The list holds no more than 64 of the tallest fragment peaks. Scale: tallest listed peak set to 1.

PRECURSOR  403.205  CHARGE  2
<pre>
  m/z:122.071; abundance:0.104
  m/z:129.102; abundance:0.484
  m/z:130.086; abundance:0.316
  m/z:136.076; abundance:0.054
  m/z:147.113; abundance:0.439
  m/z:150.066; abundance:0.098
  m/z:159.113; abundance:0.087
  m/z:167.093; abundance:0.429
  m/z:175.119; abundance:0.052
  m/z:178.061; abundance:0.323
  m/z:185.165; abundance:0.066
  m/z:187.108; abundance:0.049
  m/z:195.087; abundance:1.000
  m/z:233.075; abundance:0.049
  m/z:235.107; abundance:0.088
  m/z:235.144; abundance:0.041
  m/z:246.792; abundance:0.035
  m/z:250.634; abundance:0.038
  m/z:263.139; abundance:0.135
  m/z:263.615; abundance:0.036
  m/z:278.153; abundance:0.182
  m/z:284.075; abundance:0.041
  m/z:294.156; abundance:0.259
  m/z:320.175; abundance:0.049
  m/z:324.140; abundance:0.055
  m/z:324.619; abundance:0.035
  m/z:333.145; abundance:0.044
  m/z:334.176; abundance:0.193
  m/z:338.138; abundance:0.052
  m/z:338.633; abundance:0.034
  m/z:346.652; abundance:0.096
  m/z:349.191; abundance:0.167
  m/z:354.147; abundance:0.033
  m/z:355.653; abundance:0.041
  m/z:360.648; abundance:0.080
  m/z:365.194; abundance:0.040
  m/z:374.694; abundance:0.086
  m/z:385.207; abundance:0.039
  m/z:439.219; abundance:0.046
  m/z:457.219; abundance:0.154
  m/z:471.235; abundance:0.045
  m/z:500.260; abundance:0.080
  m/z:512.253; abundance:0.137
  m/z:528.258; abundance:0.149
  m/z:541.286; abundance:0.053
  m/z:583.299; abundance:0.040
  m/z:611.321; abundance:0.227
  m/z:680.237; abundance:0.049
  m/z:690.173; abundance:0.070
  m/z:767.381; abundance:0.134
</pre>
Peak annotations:
| m/z | ion |
|---|---|
| 129.10 | y1-H2O |
| 130.09 | y1-NH3 |
| 136.08 | immonium Y |
| 147.11 | y1 |
| 167.09 | a2 |
| 195.09 | b2 |
| 235.11 | int(YA) |
| 235.14 | int(VY-CO) |
| 263.14 | int(VY) |
| 278.15 | y2 |
| 294.16 | b3 |
| 334.18 | int(VYA) |
| 349.19 | y3 |
| 374.69 | y6++ |
| 457.22 | b4 |
| 471.24 | int(HVYA) |
| 500.26 | a5 |
| 512.25 | y4 |
| 528.26 | b5 |
| 611.32 | y5 |
First choice: GHVYAMK
Est. probability: 99%
Formula: C36H56N10O9S
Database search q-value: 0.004
From protein: Serine/threonine-protein kinase 38 (STK38, Q15208)
Position in protein: 112-118
Organism: Homo sapiens
Observed mass: 804.395 Da
Cleavage: one end was not made by the enzyme
Order not shown by the fragments: none

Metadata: Sample: Homo sapiens. Sample details: strain: HEK293T; material: cells; extract: in-gel tryptic digest of gel slices. Enzyme: trypsin. Spectra were acquired by HCD fragmentation; the instrument was Orbitrap Fusion.